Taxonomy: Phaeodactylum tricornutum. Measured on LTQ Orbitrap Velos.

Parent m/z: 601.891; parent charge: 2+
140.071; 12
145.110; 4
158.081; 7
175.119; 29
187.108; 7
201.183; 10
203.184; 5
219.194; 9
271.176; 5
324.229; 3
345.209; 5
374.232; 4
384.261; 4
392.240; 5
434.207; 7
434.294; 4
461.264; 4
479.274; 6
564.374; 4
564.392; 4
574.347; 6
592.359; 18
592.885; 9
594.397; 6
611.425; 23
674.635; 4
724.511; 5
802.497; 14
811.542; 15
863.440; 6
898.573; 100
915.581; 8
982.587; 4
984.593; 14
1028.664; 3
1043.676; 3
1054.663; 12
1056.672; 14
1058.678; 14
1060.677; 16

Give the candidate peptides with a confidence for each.
1. (itraq8)-SSIPIILR - confident

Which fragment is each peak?
175.119 is y1, 611.425 is y5, 592.359 is b3, 811.542 is y7, 802.497 is b5, 592.885 is p-H2O²⁺, 915.581 is b6, 479.274 is b2, 594.397 is y5-NH3, 574.347 is b3-H2O, 392.240 is b1, 271.176 is y2-NH3, 724.511 is y6, 564.374 is a3, 461.264 is b2-H2O, 384.261 is y3-NH3, 324.229 is internal IPI, 1028.664 is b7

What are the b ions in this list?
b1, b2, b3, b5, b6 and b7.

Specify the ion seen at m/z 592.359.
At m/z 592.359: b3, corresponding to the first 3 residues (SSI), charge 1+.

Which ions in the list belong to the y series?
y1, y5, y6 and y7.